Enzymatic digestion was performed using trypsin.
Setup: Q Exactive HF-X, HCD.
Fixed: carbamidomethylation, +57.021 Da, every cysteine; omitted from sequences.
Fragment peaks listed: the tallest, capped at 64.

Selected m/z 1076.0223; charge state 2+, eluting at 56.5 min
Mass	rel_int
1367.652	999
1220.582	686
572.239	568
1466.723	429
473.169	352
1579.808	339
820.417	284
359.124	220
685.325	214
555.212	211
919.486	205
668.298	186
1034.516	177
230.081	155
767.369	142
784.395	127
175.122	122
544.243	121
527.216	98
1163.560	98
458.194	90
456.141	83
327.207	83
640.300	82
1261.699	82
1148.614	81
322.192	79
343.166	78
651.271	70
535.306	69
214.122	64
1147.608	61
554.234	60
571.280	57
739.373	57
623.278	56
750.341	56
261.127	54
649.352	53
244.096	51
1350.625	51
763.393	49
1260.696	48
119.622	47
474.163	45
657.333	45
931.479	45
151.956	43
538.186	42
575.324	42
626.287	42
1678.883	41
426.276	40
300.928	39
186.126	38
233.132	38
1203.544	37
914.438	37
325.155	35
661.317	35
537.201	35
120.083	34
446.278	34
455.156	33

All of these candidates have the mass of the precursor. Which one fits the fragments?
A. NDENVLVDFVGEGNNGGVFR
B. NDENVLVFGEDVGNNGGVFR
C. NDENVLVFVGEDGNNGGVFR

Candidate B. Matched b and y ions: 16 for A, 20 for B and 17 for C.

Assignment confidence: 0.99
Ions assigned:
imm F: 120.08
y1: 175.12
int. NV-CO: 186.13
int. NV: 214.12
b2: 230.08
int. EN: 244.10
y2: 322.19
int. ENV-H2O: 325.16
int. NVL: 327.21
int. ENV: 343.17
b3: 359.12
int. NVLV: 426.28
b4-H2O: 455.16
b4-NH3: 456.14
int. DENV: 458.19
b4: 473.17
y5: 535.31
a5: 544.24
b5-H2O: 554.23
b5-NH3: 555.21
b5: 572.24
y6: 649.35
a6: 657.33
b6-NH3: 668.30
b6: 685.33
y7: 763.39
b7-NH3: 767.37
b7: 784.40
y8: 820.42
b8-NH3: 914.44
y9: 919.49
y10: 1034.52
y11: 1163.56
y12-NH3: 1203.54
y12: 1220.58
y13-NH3: 1350.63
y13: 1367.65
y14: 1466.72
y15: 1579.81
y16: 1678.88